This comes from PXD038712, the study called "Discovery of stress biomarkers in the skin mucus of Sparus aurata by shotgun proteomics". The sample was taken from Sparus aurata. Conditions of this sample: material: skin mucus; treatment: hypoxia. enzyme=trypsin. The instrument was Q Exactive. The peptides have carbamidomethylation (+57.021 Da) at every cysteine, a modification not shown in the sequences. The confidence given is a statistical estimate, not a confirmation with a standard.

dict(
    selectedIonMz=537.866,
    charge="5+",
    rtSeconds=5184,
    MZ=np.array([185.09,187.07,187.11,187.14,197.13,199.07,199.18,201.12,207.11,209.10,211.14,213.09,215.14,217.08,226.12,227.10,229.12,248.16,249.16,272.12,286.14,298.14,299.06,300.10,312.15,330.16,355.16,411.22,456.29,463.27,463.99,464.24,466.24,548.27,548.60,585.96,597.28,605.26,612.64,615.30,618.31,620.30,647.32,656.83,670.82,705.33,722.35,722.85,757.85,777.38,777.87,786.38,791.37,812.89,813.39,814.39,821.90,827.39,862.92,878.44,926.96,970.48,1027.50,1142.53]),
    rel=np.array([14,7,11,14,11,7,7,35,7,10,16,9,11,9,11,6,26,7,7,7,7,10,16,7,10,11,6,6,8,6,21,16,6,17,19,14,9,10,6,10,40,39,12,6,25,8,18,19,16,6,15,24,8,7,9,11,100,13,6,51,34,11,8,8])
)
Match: LDTVEGMSPLAQMEEERREHVTK, secure
Chemical formula: C111H185N33O40S2
Explained intensity: 62%
Organism: Sparus aurata
Observed mass: 2684.294 Da
Order not shown by the fragments: L1-D2, V4-G6, R17-V21, T22-K23
Annotated peaks: internal-SP = 185.09; internal-EG = 187.07; internal-DT-H2O = 199.07; a2 = 201.12; internal-PL = 211.14; internal-DT = 217.08; b2 = 229.12; y2 = 248.16; internal-VEG = 286.14; b3-H2O = 312.15; b3 = 330.16; b4-H2O = 411.22; y7++ = 463.27; y13+++ = 548.27; y13+++ 13C = 548.60; y14+++ = 585.96; b6-H2O = 597.28; b6 = 615.30; y15+++ = 618.31; y16+++ = 647.32; y10++ = 656.83; y11++ = 722.35; y11++ 13C = 722.85; y12-H2O++ = 777.38; y12-NH3++ = 777.87; y12++ = 786.38; y13-H2O++ = 812.89; y13-H2O++ 13C = 813.39; y13++ = 821.90; y14++ = 878.44; y15++ = 926.96; y16++ = 970.48